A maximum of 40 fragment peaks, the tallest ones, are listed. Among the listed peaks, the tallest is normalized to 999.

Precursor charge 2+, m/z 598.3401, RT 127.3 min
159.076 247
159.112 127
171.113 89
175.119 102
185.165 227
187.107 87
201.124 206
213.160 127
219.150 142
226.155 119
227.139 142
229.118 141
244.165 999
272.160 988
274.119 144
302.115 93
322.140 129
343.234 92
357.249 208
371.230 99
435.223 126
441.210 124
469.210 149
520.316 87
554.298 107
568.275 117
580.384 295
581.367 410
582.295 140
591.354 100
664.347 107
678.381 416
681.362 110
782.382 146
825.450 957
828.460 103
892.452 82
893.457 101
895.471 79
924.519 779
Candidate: TGIVFSAYLPK [near certain, 99%]
Modifications: none; Explained intensity: 67%; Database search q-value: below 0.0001; Residues whose order the peaks leave open: T1-G2, P10-K11
Peak labels: 244.165: y2, 357.249: y3, 520.316: y4, 591.354: y5, 678.381: y6, 825.450: y7, 924.519: y8, 159.076: b2, 272.160: b3, 371.230: b4, 226.155: y2-H2O, 227.139: y2-NH3, 343.234: a4, 171.113: GI internal, 185.165: IV-CO internal, 213.160: IV internal, 322.140: SAY internal, 435.223: SAYL internal, 469.210: FSAY internal

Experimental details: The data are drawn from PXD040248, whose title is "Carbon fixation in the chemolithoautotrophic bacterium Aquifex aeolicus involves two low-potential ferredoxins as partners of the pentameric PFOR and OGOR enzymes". The sample under study is from Aquifex aeolicus. Conditions of this sample: strain: VF5; material: cells; medium: SME mineral medium with thiosulfate under H2/CO2; time: late exponential phase; extract: total protein extract (5% SDS), S-Trap digestion. Cleaved with trypsin. Instrument and fragmentation method: Q Exactive, HCD.